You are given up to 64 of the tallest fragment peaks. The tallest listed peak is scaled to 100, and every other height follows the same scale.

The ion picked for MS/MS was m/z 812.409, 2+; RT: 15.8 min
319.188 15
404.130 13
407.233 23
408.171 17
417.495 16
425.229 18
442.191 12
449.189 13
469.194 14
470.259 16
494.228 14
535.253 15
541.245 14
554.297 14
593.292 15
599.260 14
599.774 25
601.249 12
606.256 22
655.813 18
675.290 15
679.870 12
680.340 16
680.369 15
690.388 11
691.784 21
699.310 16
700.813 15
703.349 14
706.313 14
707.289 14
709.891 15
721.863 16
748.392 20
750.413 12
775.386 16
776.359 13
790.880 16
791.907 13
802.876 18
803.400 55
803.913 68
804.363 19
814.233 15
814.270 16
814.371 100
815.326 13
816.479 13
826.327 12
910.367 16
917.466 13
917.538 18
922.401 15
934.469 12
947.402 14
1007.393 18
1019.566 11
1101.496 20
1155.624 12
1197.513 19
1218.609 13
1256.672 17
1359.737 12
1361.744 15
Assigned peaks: y11 = 1155.62, y12 = 1256.67, b4 = 469.19, b5 = 606.26, b11 = 1218.61, parent-H2O^2 = 803.40
Peptide matches:
#1 EHTTHTLLVGESATK [uncertain]
Measured neutral mass: 1622.803 Da

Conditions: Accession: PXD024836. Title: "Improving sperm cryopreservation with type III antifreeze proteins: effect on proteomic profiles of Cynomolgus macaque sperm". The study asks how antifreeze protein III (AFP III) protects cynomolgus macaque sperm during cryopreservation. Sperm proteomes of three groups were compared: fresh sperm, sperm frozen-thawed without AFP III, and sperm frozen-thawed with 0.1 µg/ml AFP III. The sample: organism: Macaca fascicularis; material: sperm. Digestion of the proteins employed trypsin. The measurements were made on timsTOF Pro.